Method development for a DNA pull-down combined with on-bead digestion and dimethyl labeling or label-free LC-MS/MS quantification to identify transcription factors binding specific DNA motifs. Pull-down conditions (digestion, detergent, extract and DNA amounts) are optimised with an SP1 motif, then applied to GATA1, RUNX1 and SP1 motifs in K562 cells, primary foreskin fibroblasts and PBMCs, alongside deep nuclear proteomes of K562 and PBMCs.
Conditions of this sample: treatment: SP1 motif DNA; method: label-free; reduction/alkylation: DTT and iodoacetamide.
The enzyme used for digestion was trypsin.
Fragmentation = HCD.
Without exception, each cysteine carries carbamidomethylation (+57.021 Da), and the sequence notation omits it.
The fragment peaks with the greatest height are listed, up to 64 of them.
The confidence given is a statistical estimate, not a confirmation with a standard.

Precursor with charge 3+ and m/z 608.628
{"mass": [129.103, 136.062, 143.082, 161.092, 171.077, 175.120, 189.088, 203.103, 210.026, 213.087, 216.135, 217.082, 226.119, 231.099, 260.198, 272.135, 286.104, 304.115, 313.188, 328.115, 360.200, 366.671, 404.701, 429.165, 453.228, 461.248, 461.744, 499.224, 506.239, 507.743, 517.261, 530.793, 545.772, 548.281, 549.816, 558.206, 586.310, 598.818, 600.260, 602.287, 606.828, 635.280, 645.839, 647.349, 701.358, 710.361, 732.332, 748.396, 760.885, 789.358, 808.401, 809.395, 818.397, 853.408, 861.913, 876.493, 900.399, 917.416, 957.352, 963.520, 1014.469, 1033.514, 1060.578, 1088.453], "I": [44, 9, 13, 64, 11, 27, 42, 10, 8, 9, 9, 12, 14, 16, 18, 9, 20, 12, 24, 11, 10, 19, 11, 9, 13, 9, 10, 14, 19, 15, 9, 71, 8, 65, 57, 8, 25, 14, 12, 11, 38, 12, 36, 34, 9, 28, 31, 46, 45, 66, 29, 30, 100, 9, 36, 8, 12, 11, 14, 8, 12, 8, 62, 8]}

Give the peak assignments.
y1+ +R 175.12
y3+ +AN 360.20
y4+ +T 461.25
y5+ +S 548.28
y6+ +V 647.35
y7+ +T 748.40
y8+ +K 876.49
y9+ +S 963.52
y10+ +P 1060.58
y10++ 530.79
y12++ +TE 645.84
y13++ +E 710.36
y14++ +T 760.89
y15++ +D 818.40
y16++ +S 861.91
b2+ +TS 189.09
b3+ +D 304.12
y2-NH3+ 272.14
y11-H2O++ 586.31
y13-H2O++ 701.36
y15-H2O++ 809.40
y16-NH3++ 853.41
b2-H2O+ 171.08
b3-H2O+ 286.10
a2+ 161.09
int(TE-CO) 203.10
int(TE-H2O) 213.09
int(SK) 216.14
int(DT) 217.08
int(TE) 231.10
int(PSK) 313.19

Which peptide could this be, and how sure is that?
TSDTETEPSKTVSTANR, probability 99%